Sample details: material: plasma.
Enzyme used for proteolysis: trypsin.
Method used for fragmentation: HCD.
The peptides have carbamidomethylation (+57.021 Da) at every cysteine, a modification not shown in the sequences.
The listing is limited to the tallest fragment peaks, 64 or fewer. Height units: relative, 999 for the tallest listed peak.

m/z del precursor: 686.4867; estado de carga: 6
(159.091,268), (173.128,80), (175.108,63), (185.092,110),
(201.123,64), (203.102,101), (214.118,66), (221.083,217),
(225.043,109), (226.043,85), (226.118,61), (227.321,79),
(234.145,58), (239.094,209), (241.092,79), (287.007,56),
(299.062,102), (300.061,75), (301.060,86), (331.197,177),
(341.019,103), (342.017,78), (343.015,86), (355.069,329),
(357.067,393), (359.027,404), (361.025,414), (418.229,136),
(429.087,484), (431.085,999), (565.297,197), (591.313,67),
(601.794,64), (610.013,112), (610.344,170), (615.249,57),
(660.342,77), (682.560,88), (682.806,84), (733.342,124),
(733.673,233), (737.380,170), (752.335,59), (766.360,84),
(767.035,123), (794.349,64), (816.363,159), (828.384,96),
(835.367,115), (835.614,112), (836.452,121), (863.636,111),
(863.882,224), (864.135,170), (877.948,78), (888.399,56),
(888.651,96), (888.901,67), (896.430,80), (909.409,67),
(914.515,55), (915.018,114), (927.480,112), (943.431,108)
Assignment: VNYKDRSPCYGYQWVSEEHEEAHHTAYLVFSPSK (very likely, 90%)
Error: +0.3 ppm
Backbone bonds with an ion: 9 of 33
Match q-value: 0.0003
Observed mass: 4112.877 Da
Stretches of unproven order: V1-N2, Y3-Y12, S16-V29, S33-K34
Fragment ions:
(159.091,268) immonium W, (173.128,80) none, (175.108,63) none, (185.092,110) none,
(201.123,64) none, (203.102,101) none, (214.118,66) b(2), (221.083,217) none,
(225.043,109) none, (226.043,85) none, (226.118,61) none, (227.321,79) none,
(234.145,58) y(2), (239.094,209) none, (241.092,79) none, (287.007,56) none,
(299.062,102) none, (300.061,75) none, (301.060,86) none, (331.197,177) y(3),
(341.019,103) none, (342.017,78) none, (343.015,86) none, (355.069,329) none,
(357.067,393) none, (359.027,404) none, (361.025,414) none, (418.229,136) y(4),
(429.087,484) none, (431.085,999) none, (565.297,197) y(5), (591.313,67) none,
(601.794,64) none, (610.013,112) none, (610.344,170) none, (615.249,57) none,
(660.342,77) none, (682.560,88) none, (682.806,84) none, (733.342,124) y(19)³⁺,
(733.673,233) y(19)³⁺ M+1, (737.380,170) none, (752.335,59) b(12)²⁺, (766.360,84) y(20)³⁺,
(767.035,123) none, (794.349,64) none, (816.363,159) b(13)²⁺, (828.384,96) y(21)³⁺,
(835.367,115) none, (835.614,112) none, (836.452,121) none, (863.636,111) none,
(863.882,224) none, (864.135,170) none, (877.948,78) none, (888.399,56) none,
(888.651,96) none, (888.901,67) none, (896.430,80) none, (909.409,67) b(14)²⁺,
(914.515,55) none, (915.018,114) none, (927.480,112) none, (943.431,108) none